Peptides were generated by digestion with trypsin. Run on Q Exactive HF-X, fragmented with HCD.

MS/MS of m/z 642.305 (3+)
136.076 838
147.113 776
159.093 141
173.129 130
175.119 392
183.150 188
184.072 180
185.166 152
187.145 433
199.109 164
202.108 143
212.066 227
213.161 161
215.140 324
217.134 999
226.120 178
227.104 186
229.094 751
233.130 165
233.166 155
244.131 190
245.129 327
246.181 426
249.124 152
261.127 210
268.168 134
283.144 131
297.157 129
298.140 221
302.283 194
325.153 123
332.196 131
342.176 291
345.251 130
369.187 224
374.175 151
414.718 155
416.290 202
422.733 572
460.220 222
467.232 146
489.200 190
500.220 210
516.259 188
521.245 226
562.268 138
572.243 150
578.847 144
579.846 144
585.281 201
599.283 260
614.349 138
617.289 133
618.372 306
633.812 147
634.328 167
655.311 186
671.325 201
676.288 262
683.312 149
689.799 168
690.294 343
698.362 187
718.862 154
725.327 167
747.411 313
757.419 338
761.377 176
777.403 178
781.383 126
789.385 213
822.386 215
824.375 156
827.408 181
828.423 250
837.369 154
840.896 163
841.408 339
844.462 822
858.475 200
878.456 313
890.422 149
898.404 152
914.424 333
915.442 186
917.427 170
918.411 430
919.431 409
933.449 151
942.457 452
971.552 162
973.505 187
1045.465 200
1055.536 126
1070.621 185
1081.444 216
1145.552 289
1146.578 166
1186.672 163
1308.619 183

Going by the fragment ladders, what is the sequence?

For precursor m/z 642.305 and charge 3+: neutral mass 1923.893 Da.

The y series is read from the C-terminus and starts from water plus a proton (19.018):
y1 147.113: +128.095 = K
y2 246.181: +99.068 = V
y3 345.251: +99.070 = V
y4 416.290: +71.039 = A
y6 618.372: +202.082 = a gap that may be A + M, or T + T (this step gives no order)
y7 747.411: +129.039 = E
y8 844.462: +97.051 = P
y9 973.505: +129.043 = E
y11 1145.552: +172.047 = a gap that may be D + G (this step gives no order)
y12 1308.619: +163.067 = Y
Between the last y ion and the whole peptide (MH+): 616.28 = a stretch that the mass alone does not identify

The b ladder begins at 1.007 (a proton) and is read from the N-terminus:
b2 245.129: +244.122 = a gap that may be F + P, or L/I + M (this step gives no order)
b3 374.175: +129.046 = E
b4 489.200: +115.025 = D
b5 617.289: +128.089 = K
b7 837.369: +220.080 = a gap that may be G + Y (this step gives no order)
b9 1081.444: +244.075 = a gap that may be D + E, or M(+15.99) + P (this step gives no order)

Between the cleavages of b 837.369 and y 1145.552, by the precursor mass: 57.01 = G
Between the cleavages of b 837.369 and y 973.505, by the precursor mass: 115.03 = D

Putting the steps together: [gap 244.122]EDKYGDEPE[gap 202.082]AVVK. This is not a full sequence.

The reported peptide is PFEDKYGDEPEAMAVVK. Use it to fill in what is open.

244.122: PF, 244.121 by calculation
202.082: AM, 202.078 by calculation
Whole peptide: calculated 1923.892 Da, measured 1923.893.

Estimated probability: 99%
Assignments: 136.076 is immonium Y | 147.113 is y1 | 173.129 is y3^2 | 217.134 is a2 | 245.129 is b2 | 246.181 is y2 | 298.140 is internal-PEA | 345.251 is y3 | 374.175 is b3 | 416.290 is y4 | 422.733 is y8^2 | 489.200 is b4 | 500.220 is internal-PEAMA | 599.283 is b5-H2O | 617.289 is b5 | 618.372 is y6 | 689.799 is b12^2 | 718.862 is y13^2 | 747.411 is y7 | 837.369 is b7 | 840.896 is y15^2 | 844.462 is y8 | 914.424 is y16^2 | 973.505 is y9 | 1081.444 is b9 | 1145.552 is y11 | 1308.619 is y12